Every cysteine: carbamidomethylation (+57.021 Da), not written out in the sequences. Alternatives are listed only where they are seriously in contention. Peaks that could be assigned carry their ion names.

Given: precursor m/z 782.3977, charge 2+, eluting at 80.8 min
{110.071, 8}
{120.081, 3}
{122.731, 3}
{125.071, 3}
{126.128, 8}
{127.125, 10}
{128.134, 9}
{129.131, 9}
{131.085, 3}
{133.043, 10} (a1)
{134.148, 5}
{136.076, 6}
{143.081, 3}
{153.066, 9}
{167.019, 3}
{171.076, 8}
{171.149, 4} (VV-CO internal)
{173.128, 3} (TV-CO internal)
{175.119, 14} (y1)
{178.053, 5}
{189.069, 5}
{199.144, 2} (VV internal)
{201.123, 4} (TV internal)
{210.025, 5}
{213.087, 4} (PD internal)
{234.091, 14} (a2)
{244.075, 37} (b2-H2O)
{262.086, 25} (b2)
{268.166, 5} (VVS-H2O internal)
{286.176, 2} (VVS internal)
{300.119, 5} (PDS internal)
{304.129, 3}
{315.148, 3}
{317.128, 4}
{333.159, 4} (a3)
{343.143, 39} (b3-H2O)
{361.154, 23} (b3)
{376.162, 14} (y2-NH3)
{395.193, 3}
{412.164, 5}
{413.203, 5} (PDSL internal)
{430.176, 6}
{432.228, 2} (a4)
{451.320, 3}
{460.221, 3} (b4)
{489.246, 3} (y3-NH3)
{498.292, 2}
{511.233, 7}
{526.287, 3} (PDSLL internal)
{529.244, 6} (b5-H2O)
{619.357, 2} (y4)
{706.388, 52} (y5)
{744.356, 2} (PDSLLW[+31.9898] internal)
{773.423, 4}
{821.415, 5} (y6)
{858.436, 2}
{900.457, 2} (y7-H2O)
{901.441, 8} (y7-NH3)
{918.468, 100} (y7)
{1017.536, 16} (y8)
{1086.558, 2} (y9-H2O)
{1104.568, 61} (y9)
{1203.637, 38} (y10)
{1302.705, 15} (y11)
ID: CTVVSVPDSLLW[+31.9898]R
Confidence in the match: strong, 90%
Elemental formula: C68H110N18O22S | Calculated mass: 1562.7763 Da | Mass error: +2.9 ppm | Explained intensity: 79% | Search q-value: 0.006 | Protein: BTB/POZ domain-containing protein KCTD12 (Kctd12, Q6WVG3) | Protein positions: 50-62 | Taxon: Mus musculus | Precursor neutral mass: 1562.781 Da | Stretches of unproven order: C1-T2, L10-W12

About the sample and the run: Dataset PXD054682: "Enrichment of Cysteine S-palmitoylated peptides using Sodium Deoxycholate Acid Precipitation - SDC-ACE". Species listed for the study: Acyrthosiphon pisum and Mus musculus. Sample details: material: tissue membrane protein fraction (pooled TMT mix of six tissues); tmt channels: kidney, heart, brain, liver, brown adipose tissue, white adipose tissue (2 replicates each), tissue mixture; extract: SDC-ACE enriched de-palmitoylated peptides; method: TMTpro labelling, high pH RP fractionation, Orbitrap Exploris 480, HCD; fraction: high pH fraction 01. The digesting enzyme was trypsin. Spectra were acquired by HCD fragmentation.